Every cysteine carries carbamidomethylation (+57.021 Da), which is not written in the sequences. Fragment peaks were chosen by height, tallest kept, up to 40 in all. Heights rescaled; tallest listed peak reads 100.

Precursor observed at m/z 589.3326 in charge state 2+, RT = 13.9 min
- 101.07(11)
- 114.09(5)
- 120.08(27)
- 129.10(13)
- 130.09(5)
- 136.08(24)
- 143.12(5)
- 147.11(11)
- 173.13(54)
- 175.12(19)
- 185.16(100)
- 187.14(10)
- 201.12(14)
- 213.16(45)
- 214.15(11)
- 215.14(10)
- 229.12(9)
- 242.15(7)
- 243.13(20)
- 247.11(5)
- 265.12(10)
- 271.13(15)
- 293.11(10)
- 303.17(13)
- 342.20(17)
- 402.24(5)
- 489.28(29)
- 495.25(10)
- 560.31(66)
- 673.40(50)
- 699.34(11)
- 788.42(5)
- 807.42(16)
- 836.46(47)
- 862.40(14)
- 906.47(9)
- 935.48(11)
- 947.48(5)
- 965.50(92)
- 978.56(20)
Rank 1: VIQ[Deamidated]YLASVAGR (99%)
Modifications: deamidation on Q3 | Molecular formula: C53H88N14O16 | Explained intensity: 65% | Source protein: Myosin-2 heavy chain (mhcA, P08799)
Ions assigned: [(175.12, "y1"), (303.17, "y3"), (402.24, "y4"), (489.28, "y5"), (560.31, "y6"), (673.40, "y7"), (836.46, "y8"), (965.50, "y9"), (213.16, "b2"), (342.20, "b3"), (185.16, "a2"), (215.14, "int. IQ[Deamidated]-CO"), (243.13, "int. IQ[Deamidated]"), (265.12, "int. Q[Deamidated]Y-CO"), (293.11, "int. Q[Deamidated]Y"), (136.08, "imm Y")]

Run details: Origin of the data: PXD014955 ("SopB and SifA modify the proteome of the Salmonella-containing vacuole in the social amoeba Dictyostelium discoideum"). Species in the dataset: Dictyostelium discoideum and Salmonella enterica subsp. enterica serovar Typhimurium str. 14028S. Experimental condition: fraction: gel slice 4. Digestion enzyme: trypsin. The measurements used Q Exactive as the mass spectrometer and HCD for fragmentation.